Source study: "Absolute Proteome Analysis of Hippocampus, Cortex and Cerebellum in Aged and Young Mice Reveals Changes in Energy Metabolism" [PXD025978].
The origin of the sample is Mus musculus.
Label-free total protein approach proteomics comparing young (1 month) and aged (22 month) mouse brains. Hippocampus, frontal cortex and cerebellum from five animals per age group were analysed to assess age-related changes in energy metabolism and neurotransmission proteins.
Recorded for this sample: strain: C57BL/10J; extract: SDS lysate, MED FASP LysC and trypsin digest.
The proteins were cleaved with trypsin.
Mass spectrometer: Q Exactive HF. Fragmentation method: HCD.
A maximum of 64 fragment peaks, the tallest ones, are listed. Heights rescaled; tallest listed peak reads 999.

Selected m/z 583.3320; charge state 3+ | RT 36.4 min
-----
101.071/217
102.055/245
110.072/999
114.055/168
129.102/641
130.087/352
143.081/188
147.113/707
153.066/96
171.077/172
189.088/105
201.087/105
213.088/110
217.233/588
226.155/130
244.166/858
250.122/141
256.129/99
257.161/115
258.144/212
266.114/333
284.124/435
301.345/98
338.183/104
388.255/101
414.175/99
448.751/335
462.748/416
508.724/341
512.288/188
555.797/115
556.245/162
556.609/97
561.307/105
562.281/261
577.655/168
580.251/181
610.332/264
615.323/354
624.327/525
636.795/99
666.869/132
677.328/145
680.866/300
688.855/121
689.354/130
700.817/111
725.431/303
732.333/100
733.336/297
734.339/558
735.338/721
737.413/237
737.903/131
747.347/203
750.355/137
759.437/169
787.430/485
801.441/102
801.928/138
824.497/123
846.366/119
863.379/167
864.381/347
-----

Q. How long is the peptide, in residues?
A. The peptide is 15 residues long.

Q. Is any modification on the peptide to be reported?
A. No, none to report.

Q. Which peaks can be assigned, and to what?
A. 147.113 = y1+ +K | 388.255 = y3+ +LQ | 725.431 = y6+ +SHI | 824.497 = y7+ +V | 787.430 = b7+ | 462.748 = b8++ +H | 512.288 = b9++ +V | 555.797 = b10++ +S | 624.327 = b11++ +H | 680.866 = b12++ +I | 737.413 = b13++ +L | 801.441 = b14++ +Q | 129.102 = y1-H2O+ | 130.087 = y1-NH3+ | 257.161 = y2-H2O+ | 258.144 = y2-NH3+ | 615.323 = b11-H2O++ | 759.437 = a7+ | 577.655 = prec-NH3+++ | 338.183 = internal SLH | 101.071 = imm. Q | 102.055 = imm. E | 110.072 = imm. H

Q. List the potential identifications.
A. {"ITRSESLHVSHILQK": "confident, 99%"}

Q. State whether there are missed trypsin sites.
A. 1 left uncut: after R3.

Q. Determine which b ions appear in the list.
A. b7, b8, b9, b10, b11, b12, b13 and b14.

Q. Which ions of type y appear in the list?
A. y1, y3, y6 and y7.